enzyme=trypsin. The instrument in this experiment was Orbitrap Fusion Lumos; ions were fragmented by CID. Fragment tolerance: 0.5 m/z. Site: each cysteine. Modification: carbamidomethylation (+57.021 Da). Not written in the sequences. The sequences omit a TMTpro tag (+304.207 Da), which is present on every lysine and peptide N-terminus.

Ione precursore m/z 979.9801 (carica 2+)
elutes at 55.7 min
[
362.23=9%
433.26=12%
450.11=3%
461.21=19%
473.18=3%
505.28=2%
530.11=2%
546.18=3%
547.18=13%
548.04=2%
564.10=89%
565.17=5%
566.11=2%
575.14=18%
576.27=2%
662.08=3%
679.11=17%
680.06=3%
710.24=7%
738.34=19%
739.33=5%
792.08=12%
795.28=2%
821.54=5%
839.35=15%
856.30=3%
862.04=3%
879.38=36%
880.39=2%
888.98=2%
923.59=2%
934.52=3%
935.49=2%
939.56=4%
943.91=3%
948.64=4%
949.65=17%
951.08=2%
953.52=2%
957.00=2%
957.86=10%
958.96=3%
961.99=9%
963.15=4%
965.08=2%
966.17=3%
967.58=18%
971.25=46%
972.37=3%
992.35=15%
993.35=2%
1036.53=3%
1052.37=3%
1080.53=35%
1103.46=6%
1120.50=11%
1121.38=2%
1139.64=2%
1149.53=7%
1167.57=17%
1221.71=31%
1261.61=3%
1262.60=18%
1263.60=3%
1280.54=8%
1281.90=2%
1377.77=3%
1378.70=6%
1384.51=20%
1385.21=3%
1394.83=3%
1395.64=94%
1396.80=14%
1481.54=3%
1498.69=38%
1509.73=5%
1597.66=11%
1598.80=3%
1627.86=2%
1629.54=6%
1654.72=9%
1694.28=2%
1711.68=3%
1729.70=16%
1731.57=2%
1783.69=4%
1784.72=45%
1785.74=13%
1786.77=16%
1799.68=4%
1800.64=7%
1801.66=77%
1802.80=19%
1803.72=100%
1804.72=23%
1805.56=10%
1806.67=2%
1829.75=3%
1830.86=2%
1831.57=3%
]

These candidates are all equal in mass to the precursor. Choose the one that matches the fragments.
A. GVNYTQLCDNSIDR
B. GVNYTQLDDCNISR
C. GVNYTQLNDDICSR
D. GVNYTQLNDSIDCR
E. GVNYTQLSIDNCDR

E, i.e. GVNYTQLSIDNCDR.

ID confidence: high, 99%
Annotated peaks: 1395.64 b10; 564.10 y4; 971.25 precursor-H2O²⁺; 1784.72 b13; 1498.69 y12; 879.38 y7; 1080.53 b7; 1221.71 y10; 1384.51 y11; 461.21 b2; 738.34 b4; 575.14 b3; 967.58 b6; 1262.60 b9-H2O; 679.11 y5; 1167.57 b8; 992.35 y8; 839.35 b5; 1396.80 b10+i; 547.18 a3 or y4-NH3; 1785.74 b13+i; 792.08 y6; 433.26 a2; 1120.50 y9; 1597.66 y13; 362.23 b1; 1280.54 b9; 1149.53 b8-H2O; 710.24 a4; 1378.70 b10-NH3; 1103.46 y9-NH3; 1509.73 b11; 565.17 y4+i; 739.33 b4+i; 939.56 a6; 680.06 y5+i; 1377.77 b10-H2O; 1481.54 y12-NH3; 1598.80 y13+i; 546.18 y4-H2O; 662.08 y5-NH3; 450.11 y3; 880.39 y7+i; 993.35 y8+i; 576.27 b3+i; 1121.38 y9+i; 1139.64 a8